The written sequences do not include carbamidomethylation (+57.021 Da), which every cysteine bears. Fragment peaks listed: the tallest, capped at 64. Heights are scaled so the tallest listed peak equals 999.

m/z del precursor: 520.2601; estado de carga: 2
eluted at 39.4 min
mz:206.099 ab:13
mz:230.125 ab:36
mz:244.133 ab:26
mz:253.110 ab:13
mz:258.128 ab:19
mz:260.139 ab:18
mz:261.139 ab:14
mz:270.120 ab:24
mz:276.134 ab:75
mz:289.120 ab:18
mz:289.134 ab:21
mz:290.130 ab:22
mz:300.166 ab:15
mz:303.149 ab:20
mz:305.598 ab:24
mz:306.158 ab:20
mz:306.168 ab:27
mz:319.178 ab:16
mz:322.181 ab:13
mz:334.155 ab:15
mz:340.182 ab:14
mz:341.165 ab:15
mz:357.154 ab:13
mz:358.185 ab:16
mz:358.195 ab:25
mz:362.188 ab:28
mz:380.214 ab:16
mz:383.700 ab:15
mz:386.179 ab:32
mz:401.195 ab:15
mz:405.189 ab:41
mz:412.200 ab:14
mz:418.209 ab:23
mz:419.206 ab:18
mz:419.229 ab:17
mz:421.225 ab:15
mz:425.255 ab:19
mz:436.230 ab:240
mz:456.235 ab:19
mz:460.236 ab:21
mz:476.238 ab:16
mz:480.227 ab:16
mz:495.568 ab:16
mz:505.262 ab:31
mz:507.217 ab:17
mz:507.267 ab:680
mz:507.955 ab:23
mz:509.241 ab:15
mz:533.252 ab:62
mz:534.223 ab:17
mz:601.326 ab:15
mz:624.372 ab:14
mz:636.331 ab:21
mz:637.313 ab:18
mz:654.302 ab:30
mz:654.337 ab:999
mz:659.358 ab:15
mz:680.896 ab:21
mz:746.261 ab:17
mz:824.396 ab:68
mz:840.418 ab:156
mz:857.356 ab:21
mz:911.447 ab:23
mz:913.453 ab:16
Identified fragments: y4 436.230 | y5 +A 507.267 | y6 +F 654.337 | y7 +W 840.418 | y8 +A 911.447 | y8(2+) 456.235 | b4 386.179 | b5 +F 533.252 | y3-NH3 362.188 | y4-NH3 419.206 | y6-NH3 637.313 | y7-NH3(2+) 412.200 | int. FAG 276.134 | int. WF-CO 306.158 | int. WF 334.155 | int. AWF 405.189
Proposed sequence: GAAWFAGFGR - firm, 99%
Modifications: none; Chemical formula: C50H66N14O11; Monoisotopic mass: 1038.5035 Da; Mass error: +2.0 ppm; Bonds covered: 5 of 9; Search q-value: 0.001; Protein: NADH-quinone oxidoreductase subunit F (nuoF, A0A0H3C9B9); Taxon: Caulobacter vibrioides

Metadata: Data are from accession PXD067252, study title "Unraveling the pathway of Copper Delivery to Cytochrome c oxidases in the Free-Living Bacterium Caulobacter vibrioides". Sample organism: Caulobacter vibrioides NA1000. The sample: strain: NA1000; material: whole cells. The proteins underwent trypsin digestion. Tandem mass spectra were obtained on timsTOF Pro.